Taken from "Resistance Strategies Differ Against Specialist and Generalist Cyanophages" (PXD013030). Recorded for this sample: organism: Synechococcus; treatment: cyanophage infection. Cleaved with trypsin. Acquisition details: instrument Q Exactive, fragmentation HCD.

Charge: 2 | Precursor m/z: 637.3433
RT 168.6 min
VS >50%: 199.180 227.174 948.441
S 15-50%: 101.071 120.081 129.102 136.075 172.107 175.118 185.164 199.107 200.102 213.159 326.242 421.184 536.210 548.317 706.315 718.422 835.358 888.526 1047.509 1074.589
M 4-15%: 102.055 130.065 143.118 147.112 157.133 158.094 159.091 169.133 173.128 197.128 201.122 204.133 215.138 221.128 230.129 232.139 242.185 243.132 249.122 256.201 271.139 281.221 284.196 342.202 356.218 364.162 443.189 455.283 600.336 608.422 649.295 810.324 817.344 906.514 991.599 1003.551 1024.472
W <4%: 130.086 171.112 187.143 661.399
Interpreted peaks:
ion	m/z
b2	227.174
a2	199.180
y9	948.441
y7	706.315
y8	835.358
b3	326.242
y10	1047.509
int. LV-28	185.164
y4	421.184
int. LV	213.159
y5	536.210
y1-18	129.102
y8-18	817.344
int. GI-28	143.118
int. LE	243.132
int. LE-28	215.138
y1	147.112
y6	649.295
immonium E	102.055
int. LVLE	455.283
y2	204.133
y3	364.162
int. VLE	342.202
int. GI	171.112
y1-17	130.086
Hits: {"LLVLEGIDGC(cam)GK": 0.99}
Modifications: carbamidomethylation on C10; Chemical formula: C55H96N14O18S; Mass error: -2.1 ppm; Bonds covered: 10 of 11; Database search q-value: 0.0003; Order not shown by the fragments: none